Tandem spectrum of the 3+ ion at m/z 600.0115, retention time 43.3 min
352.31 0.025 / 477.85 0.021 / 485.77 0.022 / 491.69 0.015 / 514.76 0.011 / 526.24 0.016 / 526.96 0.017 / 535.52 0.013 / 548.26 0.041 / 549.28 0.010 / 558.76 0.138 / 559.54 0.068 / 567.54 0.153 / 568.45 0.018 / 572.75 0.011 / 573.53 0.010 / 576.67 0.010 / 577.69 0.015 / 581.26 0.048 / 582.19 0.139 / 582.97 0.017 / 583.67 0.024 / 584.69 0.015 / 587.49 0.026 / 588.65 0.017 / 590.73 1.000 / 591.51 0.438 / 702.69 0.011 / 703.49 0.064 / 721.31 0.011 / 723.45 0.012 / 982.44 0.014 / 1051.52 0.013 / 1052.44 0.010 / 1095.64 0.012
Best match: GSIVVQNGQVLPPAPPPK, tentative, 60% / another sequence or form, tentative, 40%
Neutral mass: 1797.013 Da
Peak identities: y7++ (352.31), b11++ (548.26), b6-NH3 (567.54), b6-NH3 isotope (568.45), y7 (703.49)

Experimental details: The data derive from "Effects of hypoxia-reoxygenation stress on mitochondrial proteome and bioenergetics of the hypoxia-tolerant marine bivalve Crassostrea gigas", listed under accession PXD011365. Derived from Magallana gigas. Sample details: material: gill mitochondria. The proteins underwent trypsin digestion. Note that fragmentation was by CID. Fragment masses are of low resolution, good to about 0.5 m/z.